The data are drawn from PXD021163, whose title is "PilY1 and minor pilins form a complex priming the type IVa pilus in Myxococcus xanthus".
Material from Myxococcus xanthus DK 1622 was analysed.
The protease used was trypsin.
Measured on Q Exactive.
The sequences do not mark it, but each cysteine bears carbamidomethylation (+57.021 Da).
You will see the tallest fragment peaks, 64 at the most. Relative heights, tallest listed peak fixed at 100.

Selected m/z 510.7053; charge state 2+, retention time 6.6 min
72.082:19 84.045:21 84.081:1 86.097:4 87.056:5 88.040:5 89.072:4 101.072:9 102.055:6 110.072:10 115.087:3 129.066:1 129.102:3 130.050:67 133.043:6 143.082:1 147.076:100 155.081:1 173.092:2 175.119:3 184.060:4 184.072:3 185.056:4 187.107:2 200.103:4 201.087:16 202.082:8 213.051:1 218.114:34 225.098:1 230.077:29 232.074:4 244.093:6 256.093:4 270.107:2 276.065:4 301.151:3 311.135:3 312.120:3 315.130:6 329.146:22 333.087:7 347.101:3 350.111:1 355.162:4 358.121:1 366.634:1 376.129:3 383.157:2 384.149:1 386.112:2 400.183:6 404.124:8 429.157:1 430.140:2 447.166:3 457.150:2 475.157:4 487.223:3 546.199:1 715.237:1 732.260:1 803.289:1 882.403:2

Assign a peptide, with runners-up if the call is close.
1. NDVACDGAAQ (confidence 99%)

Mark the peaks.
ion	m/z
y1	147.076
y1-NH3	130.050
y2	218.114
b2	230.077
b3	329.146
imm Q-NH3	84.045
imm V	72.082
y2-NH3	201.087
imm Q	101.072
a2	202.082
internal ACDG	404.124
internal CDG	333.087
internal DGAA	315.130
imm C(cam)	133.043
b4	400.183
internal DGA	244.093
a1	87.056
imm D	88.040
internal CD	276.065
y2-H2O	200.103
internal AC	232.074
b3-NH3	312.120
b3-H2O	311.135
internal ACD	347.101
internal AA-CO	115.087
a3	301.151
b4-NH3	383.157
internal AA	143.082
b7	732.260
b2-NH3	213.051
b7-NH3	715.237
y1-H2O	129.066